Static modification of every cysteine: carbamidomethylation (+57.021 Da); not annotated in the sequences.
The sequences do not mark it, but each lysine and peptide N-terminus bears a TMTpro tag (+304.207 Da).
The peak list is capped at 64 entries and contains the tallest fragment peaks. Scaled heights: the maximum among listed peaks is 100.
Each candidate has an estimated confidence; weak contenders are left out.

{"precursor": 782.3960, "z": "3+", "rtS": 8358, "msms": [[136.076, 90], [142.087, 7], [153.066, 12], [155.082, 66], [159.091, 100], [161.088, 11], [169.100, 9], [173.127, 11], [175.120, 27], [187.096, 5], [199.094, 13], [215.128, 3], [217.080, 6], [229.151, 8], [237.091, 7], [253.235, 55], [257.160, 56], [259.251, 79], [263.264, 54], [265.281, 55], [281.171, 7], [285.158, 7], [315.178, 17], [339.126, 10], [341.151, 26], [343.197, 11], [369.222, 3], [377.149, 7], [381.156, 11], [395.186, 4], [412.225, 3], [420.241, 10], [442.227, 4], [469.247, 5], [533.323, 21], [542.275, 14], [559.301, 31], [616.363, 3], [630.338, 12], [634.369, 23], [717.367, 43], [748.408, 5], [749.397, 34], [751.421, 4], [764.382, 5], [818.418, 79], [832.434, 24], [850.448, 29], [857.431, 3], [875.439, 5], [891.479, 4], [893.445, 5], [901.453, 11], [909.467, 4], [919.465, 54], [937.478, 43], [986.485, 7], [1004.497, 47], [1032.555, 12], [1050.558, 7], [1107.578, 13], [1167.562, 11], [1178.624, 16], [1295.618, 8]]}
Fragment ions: 175.120 [y1+], 559.301 [y5+], 630.338 [y6+], 717.367 [y7+], 818.418 [y8+], 1004.497 [y9+], 1167.562 [y10+], 1295.618 [y12+], 420.241 [b1+], 533.323 [b2+], 634.369 [b3+], 749.397 [b4+], 850.448 [b5+], 937.478 [b6+], 1050.558 [b7+], 1107.578 [b8+], 1178.624 [b9+], 257.160 [y2-NH3+], 542.275 [y5-NH3+], 986.485 [y9-H2O+], 616.363 [b3-H2O+], 832.434 [b5-H2O+], 919.465 [b6-H2O+], 1032.555 [b7-H2O+], 155.082 [int(PG)], 217.080 [int(TD)], 136.076 [immonium Y], 159.091 [immonium W]
Assignment: DITDTSIGAYWTSAPGMVR
Probability correct: 99%
PTMs: only the fixed ones
Formula: C97[13C]7H162N24[15N]2O33S
Theoretical neutral mass: 2344.1694 Da
Precursor mass error: -1.4 ppm
Matched intensity: 64%
Bonds covered: 15 of 18
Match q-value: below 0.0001
Neutral mass: 2344.166 Da
Order not shown by the fragments: P15-V18

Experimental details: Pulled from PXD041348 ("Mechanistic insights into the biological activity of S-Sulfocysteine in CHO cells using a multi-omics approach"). The sample was sourced from Cricetulus griseus. The sample: run type: fraction series; strain: CHO-K1 GS; material: cells; extract: tryptic peptides, high pH reversed-phase fraction; fraction: fraction 3. Protease used: trypsin. These spectra were measured on timsTOF Pro.